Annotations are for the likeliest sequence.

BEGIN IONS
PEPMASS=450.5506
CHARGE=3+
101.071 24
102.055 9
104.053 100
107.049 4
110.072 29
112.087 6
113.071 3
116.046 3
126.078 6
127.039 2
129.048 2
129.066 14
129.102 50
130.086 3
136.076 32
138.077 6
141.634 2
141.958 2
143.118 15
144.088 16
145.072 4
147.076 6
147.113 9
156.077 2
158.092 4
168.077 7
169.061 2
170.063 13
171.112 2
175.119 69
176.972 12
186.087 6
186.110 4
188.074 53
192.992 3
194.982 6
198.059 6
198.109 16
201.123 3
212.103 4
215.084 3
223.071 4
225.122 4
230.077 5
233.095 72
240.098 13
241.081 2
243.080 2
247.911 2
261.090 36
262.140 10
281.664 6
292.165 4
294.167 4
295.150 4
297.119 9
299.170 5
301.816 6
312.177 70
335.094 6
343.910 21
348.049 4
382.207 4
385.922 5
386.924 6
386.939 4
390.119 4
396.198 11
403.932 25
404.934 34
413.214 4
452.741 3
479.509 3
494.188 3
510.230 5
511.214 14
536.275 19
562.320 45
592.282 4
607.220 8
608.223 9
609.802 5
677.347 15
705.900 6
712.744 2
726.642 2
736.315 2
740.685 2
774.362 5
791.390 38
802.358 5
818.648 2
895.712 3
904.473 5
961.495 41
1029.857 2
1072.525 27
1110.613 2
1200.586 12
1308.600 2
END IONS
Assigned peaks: 101.071 = immonium Q | 102.055 = immonium E | 104.053 = immonium M | 110.072 = immonium H | 112.087 = immonium R-NH3 | 143.118 = internal-GL-CO | 158.092 = y1-NH3 | 171.112 = internal-GL | 175.119 = y1 | 186.087 = internal-QG | 225.122 = y3++ | 230.077 = internal-ND | 233.095 = a2 | 243.080 = b2-H2O | 261.090 = b2 | 281.664 = y4++ | 294.167 = y2-H2O | 295.150 = y2-NH3 | 299.170 = internal-QGL | 312.177 = y2 | 396.198 = y6++ | 413.214 = internal-QGLN | 452.741 = y7++ | 536.275 = y9-H2O++ | 562.320 = y4 | 609.802 = y10++ | 677.347 = y5 | 774.362 = y6-NH3 | 791.390 = y6 | 904.473 = y7 | 961.495 = y8 | 1072.525 = y9-NH3 | 1200.586 = y10-H2O
Peptide: MEQGLNDLHHR, probability 99%
Formula: C55H88N20O18S; Precursor error: -0.5 ppm; Share of listed intensity explained: 57%; Cleavages seen: 10 of 10; From protein: Slr1102 protein (slr1102, P72746); Neutral mass: 1348.630 Da

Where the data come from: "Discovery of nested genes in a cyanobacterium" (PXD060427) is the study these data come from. The sample was obtained from Synechocystis sp. PCC 6803. The proteins were cleaved with trypsin. Instrument of acquisition: Q Exactive HF. Fragment m/z values are singly charged equivalents where a charge could be assigned, and as recorded otherwise.